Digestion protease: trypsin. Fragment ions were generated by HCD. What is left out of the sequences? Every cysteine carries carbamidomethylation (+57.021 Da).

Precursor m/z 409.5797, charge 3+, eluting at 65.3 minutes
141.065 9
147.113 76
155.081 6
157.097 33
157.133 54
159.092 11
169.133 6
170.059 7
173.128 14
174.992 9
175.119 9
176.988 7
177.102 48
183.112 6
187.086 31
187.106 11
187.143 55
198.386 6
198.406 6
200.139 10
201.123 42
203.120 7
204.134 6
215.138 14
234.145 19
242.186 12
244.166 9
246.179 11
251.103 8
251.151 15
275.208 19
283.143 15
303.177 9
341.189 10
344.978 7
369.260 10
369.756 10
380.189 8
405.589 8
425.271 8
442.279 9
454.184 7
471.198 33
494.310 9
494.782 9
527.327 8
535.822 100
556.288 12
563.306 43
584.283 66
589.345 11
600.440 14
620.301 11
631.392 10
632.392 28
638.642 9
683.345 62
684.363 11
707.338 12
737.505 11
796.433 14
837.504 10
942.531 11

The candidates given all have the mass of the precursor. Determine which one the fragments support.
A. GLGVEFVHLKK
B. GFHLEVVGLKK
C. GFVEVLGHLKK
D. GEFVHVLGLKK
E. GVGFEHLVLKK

Candidate E.

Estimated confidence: fairly high, 95%
Explained peaks:
147.113	y1
157.097	b2
275.208	y2
369.260	y6(2+)
425.271	y7-17(2+)
471.198	int. GFEH
535.822	y9(2+)
600.440	y5
737.505	y6